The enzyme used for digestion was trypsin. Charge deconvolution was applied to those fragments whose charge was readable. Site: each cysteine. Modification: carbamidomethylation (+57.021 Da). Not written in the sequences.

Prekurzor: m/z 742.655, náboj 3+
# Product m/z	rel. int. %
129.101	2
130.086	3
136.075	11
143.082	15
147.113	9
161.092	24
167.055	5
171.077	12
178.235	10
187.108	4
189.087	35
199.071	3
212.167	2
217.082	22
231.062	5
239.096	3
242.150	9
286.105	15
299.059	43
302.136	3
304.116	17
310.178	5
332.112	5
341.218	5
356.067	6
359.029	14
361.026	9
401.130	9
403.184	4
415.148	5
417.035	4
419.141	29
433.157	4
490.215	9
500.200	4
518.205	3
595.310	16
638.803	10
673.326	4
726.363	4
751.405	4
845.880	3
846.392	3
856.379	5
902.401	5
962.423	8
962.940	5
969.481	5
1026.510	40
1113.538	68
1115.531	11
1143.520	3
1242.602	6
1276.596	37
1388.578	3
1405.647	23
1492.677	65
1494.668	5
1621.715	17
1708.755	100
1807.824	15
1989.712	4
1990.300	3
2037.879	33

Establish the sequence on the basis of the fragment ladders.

For the precursor at m/z 742.655 in charge state 3+, the neutral mass is 2224.943 Da.

Here is the y series, read from the C-terminus and starting from water plus a proton (19.018):
y1 147.113: +128.095 = K
y2 310.178: +163.065 = Y
y(n) 595.310: +285.132 = possibly E + R, or V + W
y(n) 751.405: +156.095 = R
y(n) 969.481: +218.076 = possibly A + M(+15.99), or M + S
y(n) 1026.510: +57.029 = G
y(n) 1113.538: +87.028 = S
y(n) 1276.596: +163.058 = Y
y(n) 1405.647: +129.051 = E
y(n) 1492.677: +87.030 = S
y(n) 1621.715: +129.038 = E
y(n) 1708.755: +87.040 = S
y(n) 1807.824: +99.069 = V
y(n) 2037.879: +230.055 = possibly D + D
Final y -> MH+: 188.07 = possibly G + M, or S + T

b ions read from the N-terminal end; the starting point is a proton (1.007):
b2 189.087: +188.080 = possibly G + M, or S + T
b3 304.116: +115.029 = D
b4 419.141: +115.025 = D
b5 518.205: +99.064 = V

Combined: [188.080 Da]DDVSESEYSG[218.076 Da]R[285.132 Da]YK. These steps give only the mass of each gap.

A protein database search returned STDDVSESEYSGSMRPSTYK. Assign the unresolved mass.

ST weighs 188.080, for the gap of 188.080.
SM weighs 218.073, for the gap of 218.076.
PST weighs 285.132, for the gap of 285.132.
Peptide mass: 2224.943 Da (calculated).

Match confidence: confident, 99%
Interpreted peaks: 129.101 = y1-H2O | 130.086 = y1-NH3 | 136.075 = immonium Y | 147.113 = y1 | 161.092 = a2 | 171.077 = b2-H2O | 187.108 = int(VS) | 189.087 = b2 | 199.071 = int(TD-H2O) | 217.082 = int(TD) | 231.062 = int(DD) | 286.105 = b3-H2O | 302.136 = int(DVS) | 304.116 = b3 | 310.178 = y2 | 332.112 = int(TDD) | 401.130 = b4-H2O | 403.184 = int(VSES) | 419.141 = b4 | 433.157 = int(SESE) | 490.215 = a5 | 500.200 = b5-H2O | 518.205 = b5 | 595.310 = y5 | 638.803 = y11++ | 751.405 = y6 | 845.880 = y15-H2O++ | 969.481 = y8 | 1026.510 = y9 | 1113.538 = y10 | 1276.596 = y11 | 1405.647 = y12 | 1492.677 = y13 | 1621.715 = y14 | 1708.755 = y15 | 1807.824 = y16 | 2037.879 = y18